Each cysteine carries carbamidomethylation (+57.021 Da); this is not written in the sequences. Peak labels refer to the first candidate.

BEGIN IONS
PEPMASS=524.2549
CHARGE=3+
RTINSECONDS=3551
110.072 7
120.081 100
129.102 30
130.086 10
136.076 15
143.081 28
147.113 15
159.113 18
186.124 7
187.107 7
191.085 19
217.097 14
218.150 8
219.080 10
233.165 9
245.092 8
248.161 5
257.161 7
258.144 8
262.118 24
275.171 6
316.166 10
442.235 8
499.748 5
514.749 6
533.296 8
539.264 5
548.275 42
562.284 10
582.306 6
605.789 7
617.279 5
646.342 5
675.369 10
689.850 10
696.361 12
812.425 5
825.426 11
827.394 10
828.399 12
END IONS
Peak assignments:
147.113: y1
275.171: y2
562.284: y5
675.369: y6
812.425: y7
442.235: y8++
499.748: y9++
548.275: y10++
605.789: y11++
262.118: b2
129.102: y1-H2O
130.086: y1-NH3
257.161: y2-H2O
258.144: y2-NH3
539.264: y10-H2O++
245.092: b2-NH3
110.072: Imm-H
120.081: Imm-F
ID: FNVDPDAHLSAEQK 99%
Chemical formula: C68H103N19O24
Mass error: +0.3 ppm
Cleavages seen: 10 of 13
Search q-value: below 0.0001
Source protein: Failed axon connections homolog (NEMVEDRAFT_v1g98829, A7RZI7)
Organism: Nematostella vectensis
Order not fixed by the main ion series: F1-N2, S10-E12

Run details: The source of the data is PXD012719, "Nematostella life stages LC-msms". The sample under study is from Nematostella vectensis. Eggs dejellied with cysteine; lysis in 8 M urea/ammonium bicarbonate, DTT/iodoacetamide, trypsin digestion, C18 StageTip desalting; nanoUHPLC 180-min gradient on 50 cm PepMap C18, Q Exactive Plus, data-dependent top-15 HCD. Cleaved with trypsin. The spectra were recorded with HCD fragmentation.